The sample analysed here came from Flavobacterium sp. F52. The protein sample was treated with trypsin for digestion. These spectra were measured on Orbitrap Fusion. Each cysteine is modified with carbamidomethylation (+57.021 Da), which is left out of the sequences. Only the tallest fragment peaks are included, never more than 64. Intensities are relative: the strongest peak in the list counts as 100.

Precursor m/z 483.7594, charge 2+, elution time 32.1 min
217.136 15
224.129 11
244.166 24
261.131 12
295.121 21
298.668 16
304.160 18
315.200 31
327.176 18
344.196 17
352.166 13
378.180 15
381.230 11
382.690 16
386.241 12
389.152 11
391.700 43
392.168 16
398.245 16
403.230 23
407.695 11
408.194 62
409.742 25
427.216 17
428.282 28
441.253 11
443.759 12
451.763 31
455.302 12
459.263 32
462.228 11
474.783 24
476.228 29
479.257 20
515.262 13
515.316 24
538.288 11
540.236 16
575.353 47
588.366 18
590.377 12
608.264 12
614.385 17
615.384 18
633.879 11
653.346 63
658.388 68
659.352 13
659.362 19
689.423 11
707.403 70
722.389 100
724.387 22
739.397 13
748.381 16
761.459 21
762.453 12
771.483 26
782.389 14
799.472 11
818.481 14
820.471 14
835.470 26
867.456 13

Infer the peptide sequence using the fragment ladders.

Precursor m/z 483.7594 at 2+ works out to 965.504 Da neutral mass.

Reading the y ions from the C-terminus, with water plus a proton (19.018) as the start:
y2 244.166: +225.148 = maybe K + P; order not shown
y3 315.200: +71.034 = A
y4 428.282: +113.082 = L/I
y5 575.353: +147.071 = F
y6 722.389: +147.036 = M(+15.99)
y7 835.470: +113.081 = L/I
Difference between MH+ and the last y ion: 131.04 = M

That gives MLM[Oxidation]FLA<gap 225.148>; these steps do not settle the rest. I and L are not distinguished.

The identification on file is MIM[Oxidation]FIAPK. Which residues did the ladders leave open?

PK accounts for the 225.148 gap (calc. 225.148).
Total: 965.508 Da calculated, 965.504 Da from the precursor.

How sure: near certain
Matched peaks: 217.136: a2+, 244.166: y2+, 315.200: y3+, 392.168: b3+, 408.194: int. IM[Oxidation]F, 428.282: y4+, 451.763: prec-CH4SO++, 575.353: y5+, 658.388: y6-CH4SO+, 659.352: b6-CH4SO+, 722.389: y6+, 835.470: y7+